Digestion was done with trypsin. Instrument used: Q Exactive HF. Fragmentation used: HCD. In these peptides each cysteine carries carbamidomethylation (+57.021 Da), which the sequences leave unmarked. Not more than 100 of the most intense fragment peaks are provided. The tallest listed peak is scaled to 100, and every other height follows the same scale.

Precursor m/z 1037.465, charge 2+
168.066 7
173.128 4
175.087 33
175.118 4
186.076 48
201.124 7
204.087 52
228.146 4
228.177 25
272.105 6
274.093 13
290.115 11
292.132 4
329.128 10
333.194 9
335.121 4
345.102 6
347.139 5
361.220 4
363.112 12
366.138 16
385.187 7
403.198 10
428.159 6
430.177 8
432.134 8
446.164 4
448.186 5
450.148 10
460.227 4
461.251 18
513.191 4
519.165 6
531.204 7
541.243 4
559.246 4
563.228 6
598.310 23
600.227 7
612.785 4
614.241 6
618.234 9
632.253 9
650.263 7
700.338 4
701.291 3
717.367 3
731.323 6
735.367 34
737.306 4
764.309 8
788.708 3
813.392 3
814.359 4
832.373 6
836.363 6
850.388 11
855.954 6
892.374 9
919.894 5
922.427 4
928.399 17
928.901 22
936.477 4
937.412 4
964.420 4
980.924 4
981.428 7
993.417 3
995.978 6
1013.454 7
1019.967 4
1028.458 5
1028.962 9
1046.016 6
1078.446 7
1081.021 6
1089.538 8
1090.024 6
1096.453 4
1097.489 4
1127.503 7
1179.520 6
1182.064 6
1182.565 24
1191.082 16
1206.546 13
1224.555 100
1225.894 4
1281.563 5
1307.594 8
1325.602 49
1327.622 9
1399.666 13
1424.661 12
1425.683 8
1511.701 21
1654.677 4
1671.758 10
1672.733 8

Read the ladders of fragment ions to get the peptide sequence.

The precursor's neutral mass is 2072.915 Da, given m/z 1037.465 and charge 2+.

y series read C-terminus first; origin at water plus a proton (19.018):
y2 333.194: +314.176 = a mass that would fit K + W
y(n) 461.251: +128.057 = a mass that would fit Q, or A + G
y(n) 598.310: +137.059 = H
y(n) 735.367: +137.057 = H
y(n) 1013.454: +278.087 = a mass that would fit D + Y, or M + M(+15.99)
y(n) 1127.503: +114.049 = N
y(n) 1325.602: +198.099 = a mass that would fit P + T
y(n) 1424.661: +99.059 = V
y(n) 1511.701: +87.040 = S
Taking the last y ion from MH+ leaves 562.22 = an open gap

b ladder as read from the N-terminus, with a proton (1.007) as the base:
b2 201.124: +200.117 = a mass that would fit L/I + S, or T + V
b(n) 403.198: +202.074 = a mass that would fit A + M, or D + S
b(n) 563.228: +160.030 = C(+57.02)
b(n) 650.263: +87.035 = S
b(n) 850.388: +200.125 = a mass that would fit L/I + S, or T + V
b(n) 1224.555: +374.167 = an open gap

Across the two ladders, b 850.388 to the complement of y 1325.602: 101.06 = T
Across the two ladders, b 850.388 to the complement of y 1127.503: 97.04 = P
Across the two ladders, b 1224.555 to the complement of y 1013.454: 163.08 = Y
Across the two ladders, b 1224.555 to the complement of y 735.367: 115.01 = D

These steps get as far as {200.117}{202.074}CSVTPNYDHH{128.057}{314.176}, leaving the gaps open.

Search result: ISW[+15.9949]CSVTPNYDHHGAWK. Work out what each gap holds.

200.117 = IS (calculated 200.116)
202.074 = W[+15.9949] (calculated 202.074)
128.057 = GA (calculated 128.059)
314.176 = WK (calculated 314.174)
The whole peptide comes to 2072.916 Da, against 2072.915 measured.

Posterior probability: 0.90
Interpreted peaks: 1224.555 -> b10, 1325.602 -> y11, 735.367 -> y6, 598.310 -> y5, 928.901 -> y15-NH3(2+), 1511.701 -> y13, 461.251 -> y4, 928.399 -> y15-H2O(2+), 1206.546 -> b10-H2O, 1424.661 -> y12, 363.112 -> internal-W[+15.9949]C, 850.388 -> b7, 290.115 -> internal-SW[+15.9949], 329.128 -> internal-CSV-H2O, 403.198 -> b3, 450.148 -> internal-SW[+15.9949]C, 1671.758 -> y14, 333.194 -> y2, 632.253 -> b5-H2O, 1028.962 -> parent-NH3(2+), 764.309 -> internal-PNYDHH, 432.134 -> internal-SW[+15.9949]C-H2O, 1307.594 -> y11-H2O, 1013.454 -> y8, 201.124 -> b2, 981.428 -> y16(2+)+i, 385.187 -> b3-H2O, 1127.503 -> y9, 650.263 -> b5, 731.323 -> b6-H2O, 272.105 -> internal-SW[+15.9949]-H2O, 832.373 -> b7-H2O, 563.228 -> b4, 836.363 -> y14(2+), 347.139 -> internal-CSV, 448.186 -> internal-CSVT, 1028.458 -> parent-H2O(2+), 173.128 -> a2, 980.924 -> y16(2+), 937.412 -> y15(2+), 612.785 -> y10(2+), 964.420 -> b16(2+)